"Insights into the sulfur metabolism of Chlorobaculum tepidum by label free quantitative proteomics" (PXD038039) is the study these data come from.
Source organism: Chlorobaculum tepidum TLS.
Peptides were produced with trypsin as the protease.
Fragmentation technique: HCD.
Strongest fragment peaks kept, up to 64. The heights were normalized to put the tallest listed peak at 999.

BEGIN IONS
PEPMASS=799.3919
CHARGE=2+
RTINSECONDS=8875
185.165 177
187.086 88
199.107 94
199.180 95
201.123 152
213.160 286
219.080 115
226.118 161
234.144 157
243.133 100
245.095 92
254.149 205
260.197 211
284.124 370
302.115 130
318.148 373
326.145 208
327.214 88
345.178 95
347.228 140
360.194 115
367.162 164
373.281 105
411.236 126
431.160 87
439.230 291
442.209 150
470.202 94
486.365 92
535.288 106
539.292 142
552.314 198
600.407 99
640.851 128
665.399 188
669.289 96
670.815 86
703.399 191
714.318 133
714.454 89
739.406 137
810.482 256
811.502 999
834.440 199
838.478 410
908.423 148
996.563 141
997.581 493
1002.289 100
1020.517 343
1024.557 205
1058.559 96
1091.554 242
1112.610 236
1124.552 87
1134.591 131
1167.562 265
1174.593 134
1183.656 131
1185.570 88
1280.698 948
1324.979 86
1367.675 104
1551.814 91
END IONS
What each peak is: y2 = 260.197, y3 = 347.228, y6 = 703.399, y7 = 834.440, y8 = 1020.517, y9 = 1091.554, b2 = 213.160, b3 = 360.194, y10-CH4SO = 1174.593, a2 = 185.165
Top hit: VLM(ox)M(ox)AWMNLESLK (0.99)
Error: -1.3 ppm
Backbone bonds with an ion: 8 of 12
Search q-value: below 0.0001
Observed mass: 1596.769 Da
Order not fixed by the main ion series: V1-L2, N8-E10, L12-K13
Probably co-isolated: VAM(ox)PADWPNNLLIK/2 at m/z 799.42, with b3 = 318.148, y3 = 373.281, y4 = 486.365, y5 = 600.407, y6 = 714.454, y7 = 811.502, y8 = 997.581, y9 = 1112.610, y11 = 1280.698